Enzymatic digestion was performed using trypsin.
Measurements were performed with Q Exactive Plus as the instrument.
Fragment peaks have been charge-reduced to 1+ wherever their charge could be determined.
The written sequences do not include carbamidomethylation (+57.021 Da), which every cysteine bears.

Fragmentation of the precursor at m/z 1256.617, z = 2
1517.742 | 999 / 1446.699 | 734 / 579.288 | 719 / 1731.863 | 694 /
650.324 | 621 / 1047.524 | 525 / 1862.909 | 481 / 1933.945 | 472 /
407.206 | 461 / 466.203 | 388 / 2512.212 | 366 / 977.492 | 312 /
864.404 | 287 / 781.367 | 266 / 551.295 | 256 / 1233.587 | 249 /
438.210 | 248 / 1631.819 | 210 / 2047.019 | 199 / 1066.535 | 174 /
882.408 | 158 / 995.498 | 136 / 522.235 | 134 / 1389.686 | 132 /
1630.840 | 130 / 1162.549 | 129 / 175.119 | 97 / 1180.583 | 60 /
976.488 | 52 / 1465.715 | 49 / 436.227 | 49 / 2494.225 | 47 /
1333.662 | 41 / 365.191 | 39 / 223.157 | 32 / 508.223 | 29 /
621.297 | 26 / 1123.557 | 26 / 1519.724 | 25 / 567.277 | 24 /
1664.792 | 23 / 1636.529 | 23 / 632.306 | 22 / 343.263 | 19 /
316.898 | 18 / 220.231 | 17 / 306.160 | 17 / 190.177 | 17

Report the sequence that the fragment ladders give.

The precursor m/z of 1256.617 at charge 2+ translates to a neutral mass of 2511.219 Da.

y ladder, read from the C-terminal end, beginning with water plus a proton (19.018):
y1 175.119: +156.101 = R
y2 306.160: +131.041 = M
y3 407.206: +101.046 = T
y4 522.235: +115.029 = D
y5 621.297: +99.062 = V
y? 976.488: +355.191 = residues not identified by this step
y? 1047.524: +71.036 = A
y? 1162.549: +115.025 = D
y? 1233.587: +71.038 = A
y? 1389.686: +156.099 = a gap that could be R, or G + V
y? 1446.699: +57.013 = G
y? 1517.742: +71.043 = A
y? 1630.840: +113.098 = L/I
y? 1862.909: +232.069 = a gap that could be M + T
y? 1933.945: +71.036 = A
y? 2047.019: +113.074 = L/I
Step from the last y ion to MH+: 465.21 = residues not identified by this step

For the b series, read from the N-terminus and start from a proton (1.007):
b? 466.203: +465.196 = residues not identified by this step
b? 579.288: +113.085 = L/I
b? 650.324: +71.036 = A
b? 781.367: +131.043 = M
b? 882.408: +101.041 = T
b? 995.498: +113.090 = L/I
b? 1066.535: +71.037 = A
b? 1123.557: +57.022 = G
b? 1180.583: +57.026 = G
b? 1465.715: +285.132 = a gap that could be E + R, or V + W
b? 1664.792: +199.077 = a gap that could be A + Q

b 1180.583 plus y 1233.587 differs from the neutral mass plus two protons by 99.06 = V
b 1664.792 plus y 976.488 differs from the neutral mass plus two protons by 128.05 = Q
b 1664.792 plus y 621.297 differs from the neutral mass plus two protons by 227.14 = a gap that could be A + R, or K + V, or L/I + N, or Q + V

The steps fix {465.196}LAMTLAGGVADAQ{227.14}VDTMR, where a mass stands for residues that they leave open. Any L could be I.

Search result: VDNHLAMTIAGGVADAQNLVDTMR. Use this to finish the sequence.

Gap 465.196 -> VDNH (465.197)
Gap 227.14 -> NL (227.127)
Whole peptide: calculated 2511.221 Da, measured 2511.219.

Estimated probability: 99%
Fragment ions:
m/z 1517.742: y15
m/z 1446.699: y14
m/z 579.288: b5
m/z 1731.863: y17
m/z 650.324: b6
m/z 1047.524: y9
m/z 1862.909: y18
m/z 1933.945: y19
m/z 407.206: y3
m/z 466.203: b4
m/z 2512.212: p
m/z 977.492: b9-18
m/z 864.404: b8-18
m/z 781.367: b7
m/z 551.295: a5
m/z 1233.587: y11
m/z 438.210: a4
m/z 2047.019: y20
m/z 1066.535: b10
m/z 882.408: b8
m/z 995.498: b9
m/z 522.235: y4
m/z 1389.686: y13
m/z 1630.840: y16
m/z 1162.549: y10
m/z 175.119: y1
m/z 1180.583: b12
m/z 976.488: y8
m/z 1465.715: b15
m/z 436.227: int(NHLA)
m/z 1333.662: b14-17
m/z 365.191: int(NHL)
m/z 621.297: y5
m/z 1123.557: b11
m/z 1519.724: b16-17
m/z 1664.792: b17
m/z 632.306: b6-18
m/z 306.160: y2